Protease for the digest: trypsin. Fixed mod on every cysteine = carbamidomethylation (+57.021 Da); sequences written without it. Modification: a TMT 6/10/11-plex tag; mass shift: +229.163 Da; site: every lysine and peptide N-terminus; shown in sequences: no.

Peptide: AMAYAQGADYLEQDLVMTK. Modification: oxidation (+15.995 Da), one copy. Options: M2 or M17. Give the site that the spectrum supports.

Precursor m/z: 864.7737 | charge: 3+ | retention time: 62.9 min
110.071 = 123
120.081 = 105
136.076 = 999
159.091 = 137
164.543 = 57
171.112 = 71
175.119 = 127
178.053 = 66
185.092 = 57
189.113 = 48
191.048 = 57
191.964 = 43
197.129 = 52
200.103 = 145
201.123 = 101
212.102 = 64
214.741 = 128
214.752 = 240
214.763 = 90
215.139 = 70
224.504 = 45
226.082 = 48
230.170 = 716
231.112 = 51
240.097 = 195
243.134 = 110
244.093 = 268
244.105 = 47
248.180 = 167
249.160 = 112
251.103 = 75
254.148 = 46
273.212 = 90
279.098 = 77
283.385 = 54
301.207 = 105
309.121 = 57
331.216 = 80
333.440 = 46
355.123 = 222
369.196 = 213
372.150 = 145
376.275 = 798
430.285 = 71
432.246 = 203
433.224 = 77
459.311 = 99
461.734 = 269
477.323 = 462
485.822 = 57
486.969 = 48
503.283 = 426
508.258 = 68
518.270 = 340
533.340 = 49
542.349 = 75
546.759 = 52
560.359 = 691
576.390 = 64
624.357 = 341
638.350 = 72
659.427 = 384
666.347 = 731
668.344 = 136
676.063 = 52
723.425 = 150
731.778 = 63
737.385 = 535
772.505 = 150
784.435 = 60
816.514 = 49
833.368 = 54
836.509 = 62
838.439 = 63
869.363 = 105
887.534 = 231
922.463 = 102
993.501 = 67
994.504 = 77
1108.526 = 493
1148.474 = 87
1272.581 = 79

Ion evidence (b4 at 666.347, b5 at 737.385 and b9 at 1108.526) fits M17, not M2. The site of modification is M17; the peptide is AMAYAQGADYLEQDLVM[Oxidation]TK.

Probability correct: 99%
Peak identities: imm Y at 136.08; internal AQ at 200.10; internal LE-CO at 215.14; whole tag at 230.17; internal LE at 243.13; internal QD at 244.09; internal DY-CO at 251.10; a1 at 273.21; internal DY at 279.10; b1 at 301.21; internal QGAD at 372.15; y1 at 376.28; b2 at 432.25; y2-H2O at 459.31; y2 at 477.32; b3 at 503.28; y3-CH4SO at 560.36; y3 at 624.36; a4 at 638.35; y4-CH4SO at 659.43; b4 at 666.35; y4 at 723.43; b5 at 737.39; y5 at 836.51; y6-CH4SO at 887.53; b7 at 922.46; b8 at 993.50; b8 M+1 at 994.50; b9 at 1108.53